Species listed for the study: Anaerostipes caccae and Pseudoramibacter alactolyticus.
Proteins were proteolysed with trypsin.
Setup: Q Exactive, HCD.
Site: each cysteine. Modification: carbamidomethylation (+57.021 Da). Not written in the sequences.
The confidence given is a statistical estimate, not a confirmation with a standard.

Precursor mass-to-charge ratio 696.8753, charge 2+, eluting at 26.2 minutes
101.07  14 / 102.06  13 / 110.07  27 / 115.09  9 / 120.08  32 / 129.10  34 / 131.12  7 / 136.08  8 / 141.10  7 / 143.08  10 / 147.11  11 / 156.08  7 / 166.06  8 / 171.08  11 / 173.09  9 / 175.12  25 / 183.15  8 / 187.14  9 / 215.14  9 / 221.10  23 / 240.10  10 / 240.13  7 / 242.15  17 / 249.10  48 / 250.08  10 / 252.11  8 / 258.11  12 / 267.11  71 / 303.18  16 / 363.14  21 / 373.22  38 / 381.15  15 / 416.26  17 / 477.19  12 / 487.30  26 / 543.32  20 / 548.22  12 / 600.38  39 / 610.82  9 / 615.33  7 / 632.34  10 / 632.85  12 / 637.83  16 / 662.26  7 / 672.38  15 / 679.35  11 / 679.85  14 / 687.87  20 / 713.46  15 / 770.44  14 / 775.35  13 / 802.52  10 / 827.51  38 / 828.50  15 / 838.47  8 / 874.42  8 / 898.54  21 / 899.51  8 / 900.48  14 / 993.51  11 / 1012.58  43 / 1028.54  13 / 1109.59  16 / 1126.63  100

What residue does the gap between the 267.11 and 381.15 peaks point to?
The gap comes to 114.04. The residue that fits is asparagine (N), residue mass 114.04.

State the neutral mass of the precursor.
The expression (m/z − 1.00728) × 2 evaluates to 1391.736 Da.

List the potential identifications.
EHNNANILALGAR
Probability: 0.99
Lower-ranked matches: none

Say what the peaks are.
102.06 a1, 110.07 imm(H), 175.12 y1, 242.15 internal ALG, 249.10 b2-H2O, 252.11 internal HN, 267.11 b2, 303.18 y3, 363.14 b3-H2O, 381.15 b3, 416.26 y4, 477.19 b4-H2O, 487.30 y5, 548.22 b5-H2O, 600.38 y6, 632.34 y12 2+, 632.85 y12 2+ 13C, 662.26 b6-H2O, 687.87 precursor-H2O 2+, 713.46 y7, 775.35 b7-H2O, 827.51 y8, 898.54 y9, 1012.58 y10, 1109.59 y11-NH3, 1126.63 y11